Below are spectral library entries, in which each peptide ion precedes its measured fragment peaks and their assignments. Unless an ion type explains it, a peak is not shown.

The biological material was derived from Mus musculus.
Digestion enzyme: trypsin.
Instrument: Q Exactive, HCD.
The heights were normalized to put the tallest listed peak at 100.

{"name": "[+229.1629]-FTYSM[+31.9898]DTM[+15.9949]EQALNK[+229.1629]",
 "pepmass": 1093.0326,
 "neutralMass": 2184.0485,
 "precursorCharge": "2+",
 "mass": [230.171, 251.071, 349.244, 376.276, 377.239, 450.292, 460.277, 473.292, 478.287, 490.319, 603.404, 613.355, 623.340, 641.350, 674.440, 700.387, 710.372, 728.382, 785.476, 802.501, 891.414, 913.530, 931.544, 1006.438, 1014.578, 1061.033, 1061.535, 1107.493, 1115.626, 1230.653, 1319.569, 1320.570, 1447.624, 1480.713],
 "I": [100, 2, 16, 24, 23, 5, 4, 6, 16, 21, 13, 7, 3, 8, 9, 2, 2, 6, 2, 5, 4, 1, 3, 15, 4, 14, 26, 4, 6, 2, 2, 3, 2, 2],
 "ann": ["intact tag", "SM[+31.9898] internal", "a1", "y1", "b1", "a2", "b2-H2O", "y2-NH3", "b2", "y2", "y3", "a3", "b3-H2O", "b3", "y4", "a4", "b4-H2O", "b4", "y5-NH3", "y5", "b5", "y6-H2O", "y6", "b6", "y7-CH4SO", "prec-CH4SO^2+", "prec-CH4SO^2+ isotope", "b7", "y8-CH4SO", "y9-CH4SO", "b9-CH4SO", "b9-CH4SO isotope", "b10-CH4SO", "y11-CH4SO"]}
Probability correct: 0.90

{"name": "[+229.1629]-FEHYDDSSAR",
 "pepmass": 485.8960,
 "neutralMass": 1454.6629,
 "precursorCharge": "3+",
 "mass": [102.056, 110.072, 136.076, 158.093, 175.119, 229.130, 230.170, 322.174, 349.244, 377.239, 420.221, 461.220, 478.287, 506.282, 535.248, 615.346, 643.341, 650.275, 813.338],
 "I": [6, 100, 78, 9, 23, 5, 25, 16, 12, 24, 37, 4, 25, 77, 17, 10, 17, 16, 9],
 "ann": ["imm. E", "imm. H", "imm. Y", "y1-NH3", "y1", "y2-NH3", "intact tag", "b3^2+", "a1", "b1", "y4", "b5^2+", "a2", "b2", "y5", "a3", "b3", "y6", "y7"]}
Probability correct: 0.99

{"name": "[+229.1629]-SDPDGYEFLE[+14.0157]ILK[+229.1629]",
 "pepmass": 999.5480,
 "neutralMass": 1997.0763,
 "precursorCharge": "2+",
 "mass": [120.081, 136.076, 213.087, 230.170, 270.109, 289.207, 317.202, 376.276, 404.218, 414.219, 432.230, 433.172, 489.360, 562.215, 602.444, 644.309, 701.332, 709.283, 745.501, 836.399, 858.586, 864.395, 993.436, 1005.658, 1006.656, 1134.699, 1140.506, 1253.596, 1354.775, 1355.783, 1396.645, 1397.648, 1566.865, 1567.864],
 "I": [7, 6, 3, 54, 2, 7, 17, 32, 1, 6, 100, 2, 19, 2, 8, 23, 4, 2, 6, 3, 3, 4, 8, 2, 3, 2, 4, 3, 3, 4, 4, 4, 3, 5],
 "ann": ["imm. F", "imm. Y", "DP internal", "intact tag", "PDG internal", "a1", "b1", "y1", "FLE[+14.0157] internal", "b2-H2O", "b2", "PDGY internal", "y2", "PDGYE internal", "y3", "b4", "b5", "PDGYEF internal", "y4", "a6", "y5", "b6", "b7", "y6", "y6 isotope", "y7", "b8", "b9", "y9", "y9 isotope", "b10", "b10 isotope", "y11", "y11 isotope"]}
Probability correct: 0.90

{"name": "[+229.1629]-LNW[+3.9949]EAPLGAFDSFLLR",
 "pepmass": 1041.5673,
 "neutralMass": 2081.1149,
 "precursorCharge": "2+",
 "mass": [120.081, 158.093, 175.119, 183.149, 207.113, 211.144, 227.176, 230.171, 235.108, 268.166, 271.177, 315.260, 339.203, 343.255, 348.192, 429.303, 457.297, 548.355, 601.301, 617.379, 635.388, 647.373, 748.419, 776.414, 819.458, 847.451, 880.466, 944.503, 1025.543, 1185.650, 1235.683, 1236.685, 1306.718],
 "I": [21, 7, 40, 5, 5, 4, 3, 100, 8, 6, 7, 28, 5, 33, 7, 6, 21, 2, 5, 4, 60, 22, 16, 39, 5, 26, 5, 4, 7, 5, 13, 13, 11],
 "ann": ["imm. F", "y1-NH3", "y1", "PL-CO internal", "SF-CO internal", "PL internal", "LL internal", "intact tag", "SF internal", "PLG internal", "y2-NH3", "a1", "APLG internal", "b1", "SFL internal", "a2", "b2", "y4", "PLGAFD internal", "y5-H2O", "y5", "b3", "a4", "b4", "a5", "b5", "y7-NH3", "b6", "y9", "b9", "y11", "y11 isotope", "y12"]}
Probability correct: 0.90

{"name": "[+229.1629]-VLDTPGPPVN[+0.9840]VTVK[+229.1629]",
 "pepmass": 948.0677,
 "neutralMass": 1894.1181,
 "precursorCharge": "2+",
 "mass": [155.081, 230.170, 252.134, 294.181, 301.244, 312.156, 329.239, 359.249, 376.276, 409.208, 414.327, 442.323, 448.255, 475.344, 508.276, 542.333, 542.836, 557.350, 563.283, 576.392, 630.403, 640.388, 658.398, 675.460, 737.440, 755.450, 790.488, 794.462, 812.473, 986.607, 1083.668, 1140.682, 1220.675, 1237.740, 1238.739],
 "I": [5, 100, 2, 5, 29, 1, 45, 1, 44, 14, 1, 17, 4, 14, 2, 4, 5, 93, 4, 22, 8, 2, 25, 53, 2, 1, 17, 2, 12, 5, 7, 2, 2, 4, 6],
 "ann": ["PG internal", "intact tag", "PGP internal", "PPV internal", "a1", "PVN[+0.9840] internal", "b1", "y1-NH3", "y1", "PPVN[+0.9840] internal", "a2", "b2", "PGPPV internal", "y2", "PPVN[+0.9840]V internal", "y8^2+", "y8^2+ isotope", "b3", "PGPPVN[+0.9840] internal", "y3", "a4", "b4-H2O", "b4", "y4", "b5-H2O", "b5", "y5", "b6-H2O", "b6", "y7", "y8", "y9", "b10", "y10", "y10 isotope"]}
Probability correct: 0.99